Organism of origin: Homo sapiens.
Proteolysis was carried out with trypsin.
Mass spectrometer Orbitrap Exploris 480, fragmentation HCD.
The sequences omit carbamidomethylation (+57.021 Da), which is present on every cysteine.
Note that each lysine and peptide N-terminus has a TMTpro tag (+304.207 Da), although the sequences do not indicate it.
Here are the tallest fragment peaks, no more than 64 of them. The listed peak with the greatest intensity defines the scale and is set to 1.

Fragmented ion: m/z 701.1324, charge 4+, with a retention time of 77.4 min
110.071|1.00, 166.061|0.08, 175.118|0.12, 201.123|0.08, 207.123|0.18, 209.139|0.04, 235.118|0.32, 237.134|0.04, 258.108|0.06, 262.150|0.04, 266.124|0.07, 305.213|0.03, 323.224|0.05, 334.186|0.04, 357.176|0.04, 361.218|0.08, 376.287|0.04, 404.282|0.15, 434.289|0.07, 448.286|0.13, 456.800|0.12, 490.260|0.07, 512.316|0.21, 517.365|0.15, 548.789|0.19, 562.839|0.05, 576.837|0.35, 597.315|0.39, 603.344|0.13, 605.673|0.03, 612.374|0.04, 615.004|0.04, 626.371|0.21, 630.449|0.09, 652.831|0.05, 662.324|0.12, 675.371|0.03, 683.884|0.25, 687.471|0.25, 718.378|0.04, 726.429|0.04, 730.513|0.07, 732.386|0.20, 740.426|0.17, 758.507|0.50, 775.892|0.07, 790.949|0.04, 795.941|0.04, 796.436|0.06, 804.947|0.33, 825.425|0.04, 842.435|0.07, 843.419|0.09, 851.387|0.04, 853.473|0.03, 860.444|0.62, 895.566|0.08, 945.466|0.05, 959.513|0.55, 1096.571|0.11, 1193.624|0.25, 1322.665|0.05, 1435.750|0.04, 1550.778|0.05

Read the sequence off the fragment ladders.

The 4+ precursor at m/z 701.1324 corresponds to a neutral mass of 2800.500 Da.

The y ladder begins at 19.018 (water plus a proton) and is read from the C-terminus:
y1 175.118: +156.100 = R
y2 262.150: +87.032 = S
y3 361.218: +99.068 = V
y4 490.260: +129.042 = E
y5 603.344: +113.084 = L/I
y6 732.386: +129.042 = E
y7 860.444: +128.058 = Q
y8 959.513: +99.069 = V
y9 1096.571: +137.058 = H
y10 1193.624: +97.053 = P
y11 1322.665: +129.041 = E
y12 1435.750: +113.085 = L/I
y13 1550.778: +115.028 = possibly D
Difference between MH+ and the last y ion: 1250.73 = a gap of unknown composition

Beginning at a proton (1.007), read the b ions from the N-terminus:
b1 404.282: +403.275 = V with the terminal +304.21
b2 517.365: +113.083 = L/I
b3 630.449: +113.084 = L/I
b4 687.471: +57.022 = G
b5 758.507: +71.036 = A
b6 895.566: +137.059 = H

From b 895.566, y 1550.778 and the neutral mass: 356.17 = a gap of unknown composition

Putting the steps together: VLLGAH{356.17}{115.028}LEPHVQELEVSR. This is not a full sequence. Any L could be I.

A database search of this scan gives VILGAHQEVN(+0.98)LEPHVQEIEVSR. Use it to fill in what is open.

QEV accounts for the 356.17 gap (calc. 356.170).
N(+0.98) accounts for the 115.028 gap (calc. 115.027).
Total: 2800.504 Da calculated, 2800.500 Da from the precursor.

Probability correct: 99%
Labelled peaks:
110.071	imm. H
860.444	y7
959.513	y8
758.507	b5
597.315	y10^2+
576.837	b8^2+
804.947	b12^2+
235.118	PH internal
1193.624	y10
687.471	b4
683.884	b10^2+
626.371	b9^2+
512.316	b7^2+
732.386	y6
548.789	y9^2+
207.123	PH-CO internal
740.426	b11^2+
404.282	b1
517.365	b2
603.344	y5
448.286	b6^2+
175.118	y1
1096.571	y9
843.419	y7-NH3
630.449	b3
361.218	y3
895.566	b6
730.513	a5
842.435	y7-H2O
266.124	HQ internal
490.260	y4
775.892	y13^2+
796.436	b12-NH3^2+
258.108	QE internal
652.831	y11-H2O^2+
1322.665	y11
1550.778	y13
945.466	y16-NH3^2+
718.378	y12^2+
334.186	PHV internal
262.150	y2
357.176	QEV internal
209.139	HV-CO internal
237.134	HV internal
1435.750	y12
825.425	y14^2+
615.004	b14^3+
795.941	b12-H2O^2+
376.287	a1
853.473	b13^2+
675.371	b10-NH3^2+
305.213	cleaved tag